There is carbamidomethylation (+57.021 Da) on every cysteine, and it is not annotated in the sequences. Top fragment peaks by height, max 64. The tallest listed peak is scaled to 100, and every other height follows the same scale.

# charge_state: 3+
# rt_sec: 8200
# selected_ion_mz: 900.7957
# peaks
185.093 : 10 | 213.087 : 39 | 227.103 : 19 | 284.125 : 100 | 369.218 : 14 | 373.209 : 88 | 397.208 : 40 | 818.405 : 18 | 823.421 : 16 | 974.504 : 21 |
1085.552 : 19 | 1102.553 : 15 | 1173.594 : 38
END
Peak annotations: b3 = 284.125 | y3 = 373.209 | b4 = 397.208 | b2 = 213.087 | y11 = 1173.594 | y9 = 974.504 | int PE = 227.103 | b10 = 1085.552 | y7 = 818.405 | b8 = 823.421 | y10 = 1102.553 | a2 = 185.093
Candidate: DPALPDTLYVTELVAQGVVNTMPEK
P(correct): 90%
PTMs: none
Calculated mass: 2699.3728 Da
Error: -2.8 ppm
Bonds covered: 10 of 24
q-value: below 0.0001
Protein match: Transaldolase (tal, A0ACD4BAX5)

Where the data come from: This sample is of Microbacterium sp. origin. Peptides were produced with trypsin as the protease. Measurements were performed with Q Exactive HF as the instrument.